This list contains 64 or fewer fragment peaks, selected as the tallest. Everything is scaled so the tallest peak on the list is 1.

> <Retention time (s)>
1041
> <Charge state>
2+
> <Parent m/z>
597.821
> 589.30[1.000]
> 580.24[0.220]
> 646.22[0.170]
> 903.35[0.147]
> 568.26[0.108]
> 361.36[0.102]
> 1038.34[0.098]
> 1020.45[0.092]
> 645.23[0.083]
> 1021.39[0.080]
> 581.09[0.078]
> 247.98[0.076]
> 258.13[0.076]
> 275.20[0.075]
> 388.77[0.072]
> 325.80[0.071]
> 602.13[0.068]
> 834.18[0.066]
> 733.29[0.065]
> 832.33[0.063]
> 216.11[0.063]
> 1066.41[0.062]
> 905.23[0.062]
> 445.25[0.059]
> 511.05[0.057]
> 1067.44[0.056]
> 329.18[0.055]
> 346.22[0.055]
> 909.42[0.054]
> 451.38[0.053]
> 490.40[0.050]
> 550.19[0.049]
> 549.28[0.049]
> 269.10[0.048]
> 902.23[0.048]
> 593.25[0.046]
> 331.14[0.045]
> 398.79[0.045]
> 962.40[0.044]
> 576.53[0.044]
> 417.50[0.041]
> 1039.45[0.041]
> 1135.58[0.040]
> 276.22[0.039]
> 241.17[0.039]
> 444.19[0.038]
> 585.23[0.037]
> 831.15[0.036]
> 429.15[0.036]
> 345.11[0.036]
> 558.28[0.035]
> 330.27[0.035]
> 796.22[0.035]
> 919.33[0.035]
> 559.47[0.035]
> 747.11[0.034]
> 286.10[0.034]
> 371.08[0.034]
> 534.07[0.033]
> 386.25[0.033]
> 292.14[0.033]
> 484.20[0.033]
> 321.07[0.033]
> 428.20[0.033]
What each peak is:
602.13	y6
796.22	y8 +GH
909.42	y9 +I
1038.34	y10 +E
593.25	b5
834.18	b8 +GAL
1020.45	b10 +GE
585.23	y6-NH3
269.10	b2-NH3
258.13	a2
371.08	a3
428.20	a4
1039.45	y10 isotope
Top candidate: REIGHGALGER
Reliability: 98%
Chemical formula: C49H83N19O16; Calculated mass: 1193.6265 Da; Share of listed intensity explained: 15%; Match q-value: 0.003; Residues whose order the peaks leave open: G4-H5, G6-L8, G9-E10

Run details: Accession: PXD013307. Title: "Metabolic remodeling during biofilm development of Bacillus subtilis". The material is from Bacillus subtilis subsp. subtilis NCIB 3610 = ATCC 6051 = DSM 10. Conditions of this sample: strain: NCIB 3610; material: pellicle biofilm cells; time: 32 h. Digestion of the proteins employed trypsin. The experiment used HCD for fragmentation. Low-resolution MS/MS; allow 0.5 m/z on fragment masses.